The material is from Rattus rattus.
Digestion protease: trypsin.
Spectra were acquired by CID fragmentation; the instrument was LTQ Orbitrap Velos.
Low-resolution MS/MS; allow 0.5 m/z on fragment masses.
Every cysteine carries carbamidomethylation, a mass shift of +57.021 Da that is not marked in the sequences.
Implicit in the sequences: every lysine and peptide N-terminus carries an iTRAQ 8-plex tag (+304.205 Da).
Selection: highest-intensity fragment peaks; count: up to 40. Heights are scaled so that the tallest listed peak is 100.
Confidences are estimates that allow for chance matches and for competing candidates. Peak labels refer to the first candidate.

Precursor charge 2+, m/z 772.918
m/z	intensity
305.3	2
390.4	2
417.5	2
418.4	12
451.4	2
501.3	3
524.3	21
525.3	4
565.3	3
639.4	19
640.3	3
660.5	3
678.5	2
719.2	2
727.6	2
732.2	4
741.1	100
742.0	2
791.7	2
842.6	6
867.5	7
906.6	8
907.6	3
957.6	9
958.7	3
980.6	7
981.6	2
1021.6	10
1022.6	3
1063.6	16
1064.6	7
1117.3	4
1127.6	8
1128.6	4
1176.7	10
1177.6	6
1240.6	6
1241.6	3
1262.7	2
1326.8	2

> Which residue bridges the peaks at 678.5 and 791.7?
The gap is 113.2, which matches leucine or isoleucine (L/I), residue mass 113.1.

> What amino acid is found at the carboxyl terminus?
R = arginine.

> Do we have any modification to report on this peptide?
The answer is yes: oxidation on M2.

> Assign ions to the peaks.
  524.3 y4
  639.4 y5
  867.5 y7
  980.6 y8
  1127.6 y9
  418.4 b1
  565.3 b2
  678.5 b3
  791.7 b4
  906.6 b5
  1021.6 b6
  660.5 b3-H2O
  390.4 a1
  525.3 y4 13C
  640.3 y5 13C
  907.6 b5 13C
  981.6 y8 13C
  1022.6 b6 13C
  1128.6 y9 13C

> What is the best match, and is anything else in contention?
IM[Oxidation]LLDDFTTR
How sure: very high